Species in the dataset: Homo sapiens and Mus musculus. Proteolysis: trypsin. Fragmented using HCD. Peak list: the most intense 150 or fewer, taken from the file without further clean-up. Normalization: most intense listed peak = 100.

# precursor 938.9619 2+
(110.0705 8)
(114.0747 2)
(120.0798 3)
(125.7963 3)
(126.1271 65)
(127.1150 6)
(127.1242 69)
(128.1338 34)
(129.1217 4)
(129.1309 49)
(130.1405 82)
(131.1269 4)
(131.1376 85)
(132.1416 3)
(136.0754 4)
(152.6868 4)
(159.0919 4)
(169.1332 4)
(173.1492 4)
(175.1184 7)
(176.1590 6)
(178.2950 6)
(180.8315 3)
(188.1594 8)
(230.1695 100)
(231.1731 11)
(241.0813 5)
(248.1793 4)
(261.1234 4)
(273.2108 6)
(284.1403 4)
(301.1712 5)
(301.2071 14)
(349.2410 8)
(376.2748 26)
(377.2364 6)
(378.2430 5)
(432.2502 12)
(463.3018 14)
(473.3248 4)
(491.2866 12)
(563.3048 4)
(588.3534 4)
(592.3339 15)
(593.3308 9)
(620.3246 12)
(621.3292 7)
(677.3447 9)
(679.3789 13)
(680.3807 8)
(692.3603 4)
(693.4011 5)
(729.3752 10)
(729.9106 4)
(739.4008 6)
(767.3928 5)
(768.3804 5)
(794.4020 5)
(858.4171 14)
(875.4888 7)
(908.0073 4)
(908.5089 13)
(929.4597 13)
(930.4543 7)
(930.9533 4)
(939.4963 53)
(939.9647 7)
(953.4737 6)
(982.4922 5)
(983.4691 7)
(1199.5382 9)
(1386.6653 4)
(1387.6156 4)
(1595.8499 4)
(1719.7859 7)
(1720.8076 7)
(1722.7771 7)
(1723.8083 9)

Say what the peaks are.
whole tag 230.1695, reporter ion 131.1376, reporter ion 130.1405, reporter ion 127.1242, reporter ion 126.1271, reporter ion 129.1309, reporter ion 128.1338, y1 376.2748, a3 592.3339, y2 463.3018, y4 679.3789, b2 491.2866, b3 620.3246, whole tag isotope 231.1731, a1 349.2410, y4 isotope 680.3807, b3 isotope 621.3292, a4 739.4008, b1 377.2364, b4 767.3928, y5 794.4020, y10 1386.6653, reporter ion isotope 132.1416, Imm-F 120.0798

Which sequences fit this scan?
[TMT6plex]-FNEFQGMDSESK[TMT6plex] (prob. 99%)

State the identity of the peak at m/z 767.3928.
m/z 767.3928 is b4: the first 4 residues (FNEF), charge 1+.

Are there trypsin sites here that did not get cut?
Missed sites: 0.

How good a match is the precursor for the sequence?
The m/z should be 938.9612 in theory, so the error is +0.7 ppm.